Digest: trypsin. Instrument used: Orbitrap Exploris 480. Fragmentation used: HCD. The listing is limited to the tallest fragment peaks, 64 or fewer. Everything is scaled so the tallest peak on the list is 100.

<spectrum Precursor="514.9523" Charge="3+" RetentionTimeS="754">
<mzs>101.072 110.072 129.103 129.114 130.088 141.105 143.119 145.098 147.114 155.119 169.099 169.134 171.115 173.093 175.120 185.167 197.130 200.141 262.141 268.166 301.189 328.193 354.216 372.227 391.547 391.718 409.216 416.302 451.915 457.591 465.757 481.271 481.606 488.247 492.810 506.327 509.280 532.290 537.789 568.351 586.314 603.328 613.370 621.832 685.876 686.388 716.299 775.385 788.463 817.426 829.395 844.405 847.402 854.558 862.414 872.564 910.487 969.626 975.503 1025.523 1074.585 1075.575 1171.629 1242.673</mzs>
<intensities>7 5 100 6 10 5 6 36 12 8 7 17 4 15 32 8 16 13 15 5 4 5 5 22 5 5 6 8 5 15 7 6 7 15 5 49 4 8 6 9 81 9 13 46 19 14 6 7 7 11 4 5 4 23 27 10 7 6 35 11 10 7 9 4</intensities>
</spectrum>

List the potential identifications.
TAKAPVLSMRPEDK
Conf.: 0.99

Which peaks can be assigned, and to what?
129.103 -> y1-H2O, 129.114 -> imm. R, 130.088 -> y1-NH3, 141.105 -> internal AP-CO, 145.098 -> a2, 147.114 -> y1, 169.099 -> internal AP, 169.134 -> internal PV-CO, 173.093 -> b2, 197.130 -> internal PV, 200.141 -> internal AK, 262.141 -> y2, 268.166 -> internal APV, 301.189 -> b3, 354.216 -> b4-H2O, 372.227 -> b4, 457.591 -> y12+++, 481.271 -> y13+++, 481.606 -> y13+++ isotope, 488.247 -> y8++, 509.280 -> precursor-NH3+++, 537.789 -> y9++, 568.351 -> b6, 586.314 -> y10++, 621.832 -> y11++, 685.876 -> y12++, 775.385 -> y6, 844.405 -> y7-H2O, 862.414 -> y7, 975.503 -> y8, 1171.629 -> y10, 1242.673 -> y11